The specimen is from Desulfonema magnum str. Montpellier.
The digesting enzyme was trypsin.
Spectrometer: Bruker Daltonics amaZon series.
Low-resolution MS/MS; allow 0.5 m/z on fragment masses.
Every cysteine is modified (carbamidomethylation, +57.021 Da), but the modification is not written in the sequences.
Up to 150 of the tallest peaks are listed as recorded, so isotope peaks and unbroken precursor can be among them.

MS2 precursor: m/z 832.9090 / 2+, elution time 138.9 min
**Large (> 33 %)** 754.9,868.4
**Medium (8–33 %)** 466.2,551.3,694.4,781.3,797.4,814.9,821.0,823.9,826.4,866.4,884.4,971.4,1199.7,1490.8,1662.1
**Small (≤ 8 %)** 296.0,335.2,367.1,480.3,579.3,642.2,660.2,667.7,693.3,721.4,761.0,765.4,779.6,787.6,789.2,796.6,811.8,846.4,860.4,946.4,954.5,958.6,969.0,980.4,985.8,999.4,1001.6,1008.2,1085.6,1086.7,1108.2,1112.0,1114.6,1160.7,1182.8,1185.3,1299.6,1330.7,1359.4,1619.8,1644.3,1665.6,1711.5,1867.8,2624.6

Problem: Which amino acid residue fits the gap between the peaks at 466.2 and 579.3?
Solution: For a gap of 113.1, the match is leucine or isoleucine (L/I), with residue mass 113.1.

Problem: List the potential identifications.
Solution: GVPLIADMSSDIMCR
How sure: 0.99

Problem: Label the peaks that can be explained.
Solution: 335.2 -> y2 | 466.2 -> y3 | 579.3 -> y4 | 694.4 -> y5 | 781.3 -> y6 | 868.4 -> y7 | 999.4 -> y8 | 1114.6 -> y9 | 1185.3 -> y10 | 754.9 -> y13 2+ | 367.1 -> b4 | 480.3 -> b5 | 551.3 -> b6 | 797.4 -> b8 | 884.4 -> b9 | 971.4 -> b10 | 1086.7 -> b11 | 1199.7 -> b12 | 1330.7 -> b13 | 866.4 -> b9-H2O | 954.5 -> b10-NH3 | 1490.8 -> b14 or y13-H2O | 823.9 -> precursor-H2O 2+